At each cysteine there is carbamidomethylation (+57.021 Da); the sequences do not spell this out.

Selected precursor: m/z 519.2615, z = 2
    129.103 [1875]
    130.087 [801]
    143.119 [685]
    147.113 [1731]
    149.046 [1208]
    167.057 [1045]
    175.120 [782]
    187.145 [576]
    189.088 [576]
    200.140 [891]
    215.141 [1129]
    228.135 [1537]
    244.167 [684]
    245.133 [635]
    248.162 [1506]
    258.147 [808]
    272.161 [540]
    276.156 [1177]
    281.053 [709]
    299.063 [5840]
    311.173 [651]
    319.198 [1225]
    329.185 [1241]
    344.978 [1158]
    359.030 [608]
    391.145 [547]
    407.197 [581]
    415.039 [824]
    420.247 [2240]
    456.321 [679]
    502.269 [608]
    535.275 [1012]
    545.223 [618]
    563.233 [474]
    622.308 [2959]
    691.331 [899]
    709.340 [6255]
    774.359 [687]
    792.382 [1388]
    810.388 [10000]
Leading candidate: GGITSSDTATK (prob. 0.99)
Formula: C41H72N12O19 | Theoretical neutral mass: 1036.5037 Da | Share of listed intensity explained: 67% | Cleavages seen: 8 of 10 | Precursor neutral mass: 1036.508 Da
Fragment annotation: 129.103 = y1-18, 130.087 = y1-17, 147.113 = y1, 187.145 = internal-IT-28, 189.088 = internal-TS, 200.140 = a3, 215.141 = internal-IT, 228.135 = b3, 248.162 = y2, 272.161 = internal-GIT, 311.173 = b4-18, 319.198 = y3, 329.185 = b4, 391.145 = internal-TSSD, 420.247 = y4, 535.275 = y5, 622.308 = y6, 691.331 = y7-18, 709.340 = y7, 792.382 = y8-18, 810.388 = y8

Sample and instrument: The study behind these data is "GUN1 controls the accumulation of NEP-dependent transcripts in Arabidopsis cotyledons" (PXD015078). The sample was sourced from Arabidopsis thaliana. Sample details: strain: Col-0; genotype: wild type; material: seedlings (cotyledons); treatment: lincomycin; time: 6 days after sowing; extract: soluble protein fraction. Protease used: trypsin. Tandem mass spectra were obtained on Q Exactive.